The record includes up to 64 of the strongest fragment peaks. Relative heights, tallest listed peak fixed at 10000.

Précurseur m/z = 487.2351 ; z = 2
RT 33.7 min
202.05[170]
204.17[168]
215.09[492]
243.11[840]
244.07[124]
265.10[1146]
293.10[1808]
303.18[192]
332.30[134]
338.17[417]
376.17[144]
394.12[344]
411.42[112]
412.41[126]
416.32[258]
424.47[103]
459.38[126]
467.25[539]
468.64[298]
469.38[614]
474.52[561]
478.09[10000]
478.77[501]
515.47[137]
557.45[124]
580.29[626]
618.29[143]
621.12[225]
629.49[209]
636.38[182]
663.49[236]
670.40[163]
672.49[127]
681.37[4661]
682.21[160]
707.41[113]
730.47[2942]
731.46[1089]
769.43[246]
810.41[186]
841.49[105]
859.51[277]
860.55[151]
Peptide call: YETLEYR
Confidence: 99%
Other possibilities: none close
Mods: none | Chemical formula: C44H64N10O15 | Monoisotopic mass: 972.4553 Da | Error: +0.4 ppm | Share of listed intensity explained: 64% | Organism: Clostridioides difficile | Observed mass: 972.456 Da | Order not fixed by the main ion series: Y1-E2, Y6-R7
What each peak is: 265.10: a2 | 293.10: b2 | 338.17: y2 | 394.12: b3 | 467.25: y3 | 478.09: parent-H2O^2+ | 580.29: y4 | 663.49: y5-H2O | 681.37: y5 | 682.21: y5 M+1

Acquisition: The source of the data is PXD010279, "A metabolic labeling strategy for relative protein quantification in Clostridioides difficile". Derived from Clostridioides difficile 630. Recorded for this sample: strain: 630Δerm; material: cells; extract: cytosolic protein fraction; medium: brain heart infusion (BHI) complex medium; time: late exponential phase; internal standard: 15N-labelled cells grown on 15N-CDCM. Digestion protease: trypsin. Mass spectrometer LTQ Orbitrap Velos, fragmentation CID. Fragment m/z values are accurate only to about 0.5.